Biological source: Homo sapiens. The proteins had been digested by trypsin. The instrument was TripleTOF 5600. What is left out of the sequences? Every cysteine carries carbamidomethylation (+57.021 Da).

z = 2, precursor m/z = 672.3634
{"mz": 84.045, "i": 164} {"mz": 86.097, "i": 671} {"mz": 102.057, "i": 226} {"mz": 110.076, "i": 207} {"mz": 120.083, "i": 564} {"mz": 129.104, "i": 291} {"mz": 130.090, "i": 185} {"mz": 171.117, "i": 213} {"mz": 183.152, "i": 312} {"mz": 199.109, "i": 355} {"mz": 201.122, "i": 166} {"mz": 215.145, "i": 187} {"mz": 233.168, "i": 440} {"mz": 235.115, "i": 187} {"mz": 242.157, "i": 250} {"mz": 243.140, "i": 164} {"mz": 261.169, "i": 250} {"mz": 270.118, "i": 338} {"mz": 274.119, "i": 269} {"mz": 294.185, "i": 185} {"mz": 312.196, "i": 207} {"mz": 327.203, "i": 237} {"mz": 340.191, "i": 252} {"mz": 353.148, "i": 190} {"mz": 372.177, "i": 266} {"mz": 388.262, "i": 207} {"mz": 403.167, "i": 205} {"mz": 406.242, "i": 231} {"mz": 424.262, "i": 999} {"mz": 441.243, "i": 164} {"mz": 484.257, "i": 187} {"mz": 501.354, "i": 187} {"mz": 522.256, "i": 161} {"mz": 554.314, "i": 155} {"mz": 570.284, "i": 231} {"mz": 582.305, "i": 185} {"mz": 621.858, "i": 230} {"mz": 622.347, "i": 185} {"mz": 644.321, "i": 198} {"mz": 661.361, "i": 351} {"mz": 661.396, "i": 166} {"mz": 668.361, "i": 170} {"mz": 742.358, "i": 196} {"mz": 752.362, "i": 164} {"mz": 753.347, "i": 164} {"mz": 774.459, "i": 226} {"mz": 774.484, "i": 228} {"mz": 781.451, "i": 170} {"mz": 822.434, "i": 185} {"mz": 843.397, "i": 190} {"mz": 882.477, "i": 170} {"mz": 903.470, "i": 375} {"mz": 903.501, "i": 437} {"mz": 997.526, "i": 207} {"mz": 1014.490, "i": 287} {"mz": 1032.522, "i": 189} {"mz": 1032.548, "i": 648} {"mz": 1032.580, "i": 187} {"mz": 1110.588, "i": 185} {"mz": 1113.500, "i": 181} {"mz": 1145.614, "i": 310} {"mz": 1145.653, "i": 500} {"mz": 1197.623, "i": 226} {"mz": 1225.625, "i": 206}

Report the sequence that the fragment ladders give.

In neutral form, the 2+ precursor at m/z 672.3634 has a mass of 1342.712 Da.

y ions, from the C-terminus, starting at water plus a proton (19.018):
y? 388.262: +369.244 = an unread stretch
y? 661.361: +273.099 = a gap that could be C(+57.02) + L/I, or S + W
y? 774.459: +113.098 = L/I
y? 903.501: +129.042 = E
y? 1032.548: +129.047 = E
y? 1145.614: +113.066 = L/I
What is left from the last y ion to MH+: 198.11 = a gap that could be P + T

b ladder (N-terminus first), start = proton (1.007):
b2 199.109: +198.102 = a gap that could be P + T
b3 312.196: +113.087 = L/I
b4 441.243: +129.047 = E
b5 570.284: +129.041 = E
b7 843.397: +273.113 = a gap that could be C(+57.02) + L/I, or S + W
b? 1197.623: +354.226 = an unread stretch
From the last b ion up to MH+ less water: 128.09 = K

Given the precursor mass, the b ion at 843.397 and the y ion at 661.361 break bonds that are 160.03 apart: C(+57.02)
Given the precursor mass, the b ion at 843.397 and the y ion at 388.262 break bonds that are 113.07 apart: L/I
Given the precursor mass, the b ion at 1197.623 and the y ion at 388.262 break bonds that are 241.16 apart: a gap that could be L/I + Q

From these steps alone: {198.102}LEELCL{241.16}K. Read L as L or I.

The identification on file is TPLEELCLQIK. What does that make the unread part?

TP weighs 198.100, for the gap of 198.102.
QI weighs 241.143, for the gap of 241.16.
The peptide's calculated mass is 1342.717 Da.

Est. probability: 99%
Interpreted peaks:
mz,ion
86.097,imm(L/I)
1032.548,y8
903.501,y7
199.109,b2
661.361,y5
1145.614,y9
129.104,y1-H2O
372.177,int LEE
340.191,int PLE
570.284,b5
774.459,y6
102.057,imm(E)
1197.623,b10
171.117,a2
388.262,y3
312.196,b3
403.167,int ELC
843.397,b7
294.185,b3-H2O
441.243,b4
84.045,imm(E-H2O)